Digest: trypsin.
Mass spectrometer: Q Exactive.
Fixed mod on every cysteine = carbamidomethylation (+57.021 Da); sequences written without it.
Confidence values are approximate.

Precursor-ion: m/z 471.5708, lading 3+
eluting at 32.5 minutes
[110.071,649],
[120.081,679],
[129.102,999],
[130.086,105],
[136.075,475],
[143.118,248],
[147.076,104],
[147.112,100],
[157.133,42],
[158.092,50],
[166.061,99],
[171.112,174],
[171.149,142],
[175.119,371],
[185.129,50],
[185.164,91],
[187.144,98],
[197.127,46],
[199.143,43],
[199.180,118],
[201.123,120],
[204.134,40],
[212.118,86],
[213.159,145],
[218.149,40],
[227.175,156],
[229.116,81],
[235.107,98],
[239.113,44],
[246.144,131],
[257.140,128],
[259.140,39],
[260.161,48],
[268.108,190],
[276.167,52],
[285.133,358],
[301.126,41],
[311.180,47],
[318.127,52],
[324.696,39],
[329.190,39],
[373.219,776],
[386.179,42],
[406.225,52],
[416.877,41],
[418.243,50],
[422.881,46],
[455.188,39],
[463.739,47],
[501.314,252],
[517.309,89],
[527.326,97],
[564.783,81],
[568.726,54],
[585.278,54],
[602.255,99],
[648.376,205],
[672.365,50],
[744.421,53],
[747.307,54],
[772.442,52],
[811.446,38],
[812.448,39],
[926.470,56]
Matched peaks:
y1 +R 175.119
y2 +T 276.167
y3 +P 373.219
y4 +K 501.314
y5 +F 648.376
y5^2 324.696
y6 +Y 811.446
y6^2 406.225
y7 +D 926.470
y7^2 463.739
y9^2 +TT 564.783
b2 +FH 285.133
b3 +T 386.179
b5 +TD 602.255
y1-NH3 158.092
y2-NH3 259.140
b6-H2O 747.307
a2 257.140
int HT 239.113
int TTD 318.127
int HTTD 455.188
imm H 110.071
imm F 120.081
imm Y 136.075
y6 13C 812.448
Hits:
1. FHTTDYFKPTR: 0.99
Modifications: none; Elemental formula: C66H93N17O18; Mass error: +1.5 ppm; Backbone bonds with an ion: 9 of 10